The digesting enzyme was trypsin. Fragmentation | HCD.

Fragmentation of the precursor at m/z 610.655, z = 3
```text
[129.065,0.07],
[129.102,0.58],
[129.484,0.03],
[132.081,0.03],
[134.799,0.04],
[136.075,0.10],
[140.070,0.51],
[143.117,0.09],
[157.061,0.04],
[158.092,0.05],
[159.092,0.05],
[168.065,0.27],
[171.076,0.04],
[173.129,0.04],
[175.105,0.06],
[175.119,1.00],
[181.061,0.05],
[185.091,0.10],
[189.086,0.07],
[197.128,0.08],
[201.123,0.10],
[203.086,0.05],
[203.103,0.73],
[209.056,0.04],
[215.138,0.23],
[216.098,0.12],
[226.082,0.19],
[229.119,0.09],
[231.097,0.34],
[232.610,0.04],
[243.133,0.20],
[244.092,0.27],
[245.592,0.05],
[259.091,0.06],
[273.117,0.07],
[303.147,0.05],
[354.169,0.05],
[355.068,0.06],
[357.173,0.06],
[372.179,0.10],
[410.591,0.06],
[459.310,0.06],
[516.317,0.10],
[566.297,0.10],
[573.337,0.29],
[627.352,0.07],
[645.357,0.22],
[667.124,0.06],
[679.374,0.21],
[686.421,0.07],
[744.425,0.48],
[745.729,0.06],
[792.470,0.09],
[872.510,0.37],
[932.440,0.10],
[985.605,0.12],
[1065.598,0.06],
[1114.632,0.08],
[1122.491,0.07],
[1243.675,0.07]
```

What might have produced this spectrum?
TENELEEIKVELIDR
Confidence: 99%

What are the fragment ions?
{"158.092": "y1-NH3", "175.119": "y1", "201.123": "int. VE-CO", "203.103": "a2", "215.138": "int. EL-CO", "216.098": "int. EN-CO", "226.082": "int. EN-H2O", "229.119": "int. VE", "231.097": "b2", "243.133": "int. EL", "244.092": "int. EN", "259.091": "int. EE", "273.117": "y2-NH3", "354.169": "int. ELE-H2O", "372.179": "int. ELE", "516.317": "y4", "627.352": "y5-H2O", "645.357": "y5", "744.425": "y6", "872.510": "y7", "985.605": "y8", "1114.632": "y9", "1243.675": "y10"}

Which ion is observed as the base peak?
The ion at m/z 175.119 is y1, corresponding to the last residue (R), charge 1+.